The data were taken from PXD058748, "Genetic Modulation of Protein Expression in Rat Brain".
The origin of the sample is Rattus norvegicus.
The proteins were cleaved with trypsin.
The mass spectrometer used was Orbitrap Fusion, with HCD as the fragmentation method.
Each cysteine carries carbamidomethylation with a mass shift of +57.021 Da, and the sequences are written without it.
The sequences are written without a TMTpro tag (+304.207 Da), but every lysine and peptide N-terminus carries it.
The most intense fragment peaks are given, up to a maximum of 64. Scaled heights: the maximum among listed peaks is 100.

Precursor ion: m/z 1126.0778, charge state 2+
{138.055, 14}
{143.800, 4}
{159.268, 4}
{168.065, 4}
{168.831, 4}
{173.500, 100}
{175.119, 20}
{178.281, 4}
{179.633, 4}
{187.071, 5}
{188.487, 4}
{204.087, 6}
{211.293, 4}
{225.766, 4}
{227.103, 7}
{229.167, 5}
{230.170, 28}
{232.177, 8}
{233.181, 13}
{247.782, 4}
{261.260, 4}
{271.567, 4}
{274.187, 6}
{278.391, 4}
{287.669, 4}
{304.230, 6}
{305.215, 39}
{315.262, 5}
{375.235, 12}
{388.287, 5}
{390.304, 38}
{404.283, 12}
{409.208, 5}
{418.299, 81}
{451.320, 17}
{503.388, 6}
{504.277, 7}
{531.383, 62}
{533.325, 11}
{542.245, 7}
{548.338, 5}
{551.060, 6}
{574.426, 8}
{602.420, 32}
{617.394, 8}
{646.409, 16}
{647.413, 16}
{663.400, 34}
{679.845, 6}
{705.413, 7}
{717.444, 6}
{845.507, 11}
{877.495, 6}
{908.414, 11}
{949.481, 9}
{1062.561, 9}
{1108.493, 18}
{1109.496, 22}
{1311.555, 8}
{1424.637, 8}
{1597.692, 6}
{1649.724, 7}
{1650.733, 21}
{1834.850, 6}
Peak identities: b1 (418.299) | b2 (531.383) | whole tag (305.215) | a1 (390.304) | b3 (602.420) | y10+i (1109.496) | y1 (175.119) | y10 (1108.493) | y3 (375.235) | y8 (908.414) | a3 (574.426) | y4 (504.277) | internal PELSD (542.245) | y15 (1649.724) | y2 (274.187) | a2 (503.388)
What it could be:
- LLAPELSDAESMGEETVR (almost certain)
Mods: only the fixed ones
Molecular formula: C89[13C]7H160N22[15N]2O35S
Precursor error: +1.6 ppm
Explained intensity: 43%
Bonds covered: 9 of 17